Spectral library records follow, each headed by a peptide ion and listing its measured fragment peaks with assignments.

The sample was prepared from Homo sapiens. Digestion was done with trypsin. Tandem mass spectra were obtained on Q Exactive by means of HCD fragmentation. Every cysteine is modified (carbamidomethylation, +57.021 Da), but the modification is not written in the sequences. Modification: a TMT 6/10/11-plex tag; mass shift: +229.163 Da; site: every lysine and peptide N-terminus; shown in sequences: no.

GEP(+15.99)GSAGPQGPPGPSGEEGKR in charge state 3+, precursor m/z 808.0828
801.393   100 b7+
416.234   93 b2+
230.170   76 whole tag
138.055   68
670.361   61 y11++
744.372   49 b6+
388.239   46 a2+
115.087   45
673.334   44 b5+
621.835   43 y10++
175.119   42 y1+
226.118   41 internal PQ
698.872   40 y12++
1242.664   40 y10+
155.081   37 internal GP
283.140   33 internal GPQ
168.065   31
287.191   28 b1+
204.087   26
542.267   26
1083.525   26 b10+
716.377   23 a6+
295.202   22 y3++
1026.503   21 b9+
655.324   19 b5-H2O+
172.108   18
1134.063   17
586.303   16 b4+
1088.592   16 y8+
274.092   16
661.851   15 y11-NH3++
645.340   15 a5+
589.398   15 y3+
1145.609   15 y9+
173.149   14
544.798   14 y8++
1339.715   14 y11+
363.684   14
359.724   13 y4++
811.425   12 y14++
1004.008   12 y19++
171.076   12 internal P(+15.99)G
252.134   12 internal GPP
726.362   12 b6-H2O+
121.028   11
112.087   11 immonium R-NH3
998.507   11 a9+
186.076   11
1396.739   10 y12+
839.938   10 y15++
718.440   9 y4+
186.153   9
573.308   9 y9++
167.034   9
661.354   8 y11-H2O++
101.071   8 immonium Q
1133.056   8
783.383   8 b7-H2O+
197.044   7
1225.636   7 y10-NH3+
266.113   7
340.161   7 internal GPQG
155.126   7
754.389   7 y13-NH3++
617.382   7
259.196   7 a1+
358.228   7
529.282   7 b3+
366.139   7
311.134   7
258.108   6 internal P(+15.99)GS
232.140   6
328.166   6
592.314   6
533.756   6
904.503   6 y6+
188.159   6
500.244   6
154.107   5
401.200   5
116.071   5
144.065   5
646.824   5
648.331   5
695.401   5
198.123   5 internal PQ-CO
802.079   5 precursor-H2O+++
1124.546   5
415.230   5
1055.535   5 a10+
158.092   5 y1-NH3+
915.475   5
662.839   5
240.098   5 internal P(+15.99)GS-H2O
143.081   5 internal P(+15.99)G-CO
273.212   5
613.323   4 y10-NH3++
773.397   4 a7+
1128.590   4 y9-NH3+
698.366   4
Probability: 90%

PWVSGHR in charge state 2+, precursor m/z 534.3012
230.170   100 whole tag
110.072   64 immonium H
175.119   56 y1+
301.243   23
248.181   19
910.466   16
158.092   14 y1-NH3+
188.159   13
756.424   13 b5+
513.302   13 b2+
913.476   12
376.275   11
838.431   11
415.778   10
485.307   9 a2+
612.370   9 b3+
699.402   8 b4+
186.153   8
393.783   7
429.302   7
112.087   7 immonium R-NH3
195.088   7
273.212   7
909.467   7
252.145   6
116.071   6
176.159   6
584.375   6 a3+
173.150   5
329.238   5
741.377   5 y6+
295.151   5 y2-NH3+
358.228   5
234.150   5
115.087   5
601.349   5
456.227   5 y4+
555.299   5 y5+
439.204   5 y4-NH3+
893.436   4
292.194   4
167.093   4
175.156   4
396.199   4
229.166   4
895.450   4
284.139   4
343.254   4
282.120   4 internal SGH
352.173   3 y3-NH3+
312.179   3 y2+
865.488   3
372.281   3
775.447   3
422.293   3
433.248   3
155.081   3
369.199   3 y3+
892.446   3
330.232   3
158.136   3
101.071   3
155.093   3
278.124   3
441.204   3
315.259   3
264.109   3 internal SGH-H2O
504.334   3
113.071   3
143.081   3
248.147   3
274.129   3
276.657   3
169.097   3
156.077   3
157.108   2 y1-H2O+
738.419   2 b5-H2O+
400.791   2
894.457   2
495.286   2
401.198   2
617.328   2
504.784   2
487.307   2
538.270   2 y5-NH3+
382.205   2
171.076   2
552.307   2
114.103   2
504.283   2
277.140   2
155.126   2
247.196   2
728.425   2 a5+
525.789   2 precursor-NH3++
178.061   2
821.406   2
138.066   2
353.193   2
329.195   2
Probability: 99%

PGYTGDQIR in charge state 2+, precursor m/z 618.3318
230.170   100 whole tag
175.119   53 y1+
416.261   36 y3+
820.404   21 b6+
376.276   20
1078.533   16
158.092   16 y1-NH3+
110.072   13
188.160   12
547.308   12 b3+
433.297   11
1081.542   11
136.076   10 immonium Y
1006.495   9
101.071   9 immonium Q
116.071   9
102.055   9
948.461   8 b7+
155.081   8
384.244   7 b2+
112.087   7 immonium R-NH3
115.087   7
519.313   6 a3+
186.153   6
176.160   6
1061.507   6
173.150   5
330.171   5
1077.530   5
171.076   5
648.355   5 b4+
271.176   5 y2-NH3+
909.440   5 y8+
705.377   4 b5+
197.129   4
141.102   4
120.081   4
505.319   4
381.224   4
399.234   4 y3-NH3+
1063.515   4
398.250   4 y3-H2O+
175.156   4
169.097   4
609.822   4 precursor-NH3++
226.118   4
274.103   3 internal TGD
460.260   3
244.093   3
680.346   3
562.339   3
156.113   3
288.203   3 y2+
187.071   3
143.082   3
651.315   3
159.077   3
173.056   3
652.386   3
1060.509   3
689.358   3 y6+
489.360   3
268.129   3
229.166   3
595.825   3
141.066   3
600.352   3
402.162   2 internal TGDQ
588.309   2 y5+
248.181   2
516.298   2
920.467   2 a7+
167.082   2
468.238   2
723.425   2
748.417   2
157.109   2 y1-H2O+
345.198   2
216.098   2
675.315   2
359.213   2
401.701   2
802.403   2
301.114   2 internal GDQ
226.082   2
113.071   2
238.118   2
837.432   2
214.155   2
172.108   2
212.103   2
133.043   2
181.097   2
522.278   2
447.313   2
331.218   2
738.372   2
287.191   2
315.676   2
416.235   2
Probability: 99%

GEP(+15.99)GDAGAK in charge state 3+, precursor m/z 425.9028
376.275   100 y1+
416.234   82 b2+
701.330   78 b5+
504.334   60 y3+
230.170   44 whole tag
447.312   35 y2+
388.239   32 a2+
286.103   25 internal P(+15.99)GD
101.071   22
586.303   19 b4+
287.191   18 b1+
242.142   14
568.293   14 b4-H2O+
398.223   13 b2-H2O+
629.345   9
159.076   8 internal DA-CO
575.371   7 y4+
175.119   7
171.076   6 internal P(+15.99)G
256.139   5
141.066   5
110.072   5
224.160   5 y2++
187.071   5 internal DA
393.737   5
529.281   5 b3+
558.309   4 a4+
375.272   4
259.197   4 a1+
173.150   4
683.319   4 b5-H2O+
214.118   4
186.153   4
311.134   4
700.326   4
415.230   3
248.180   3
829.389   3 b7+
143.081   3 internal P(+15.99)G-CO
331.254   3
136.076   3
540.298   3
503.331   3
359.249   3 y1-NH3+
772.367   2 b6+
811.377   2 b7-H2O+
265.144   2
284.650   2
113.071   2
158.092   2
446.310   2
134.045   2
357.141   2 internal P(+15.99)GDA
603.330   2
155.081   2
354.679   2
783.384   2
229.166   2
112.087   2
244.093   2 internal GDA
188.160   2
203.103   2
102.055   1 immonium E
393.235   1
352.194   1
293.655   1
251.652   1
169.061   1
363.684   1
116.071   1
176.160   1
100.097   1
486.326   1 y3-H2O+
315.260   1
351.168   1
274.187   1
231.098   1
690.398   1 y5+
115.087   1
198.087   1
Probability: 90%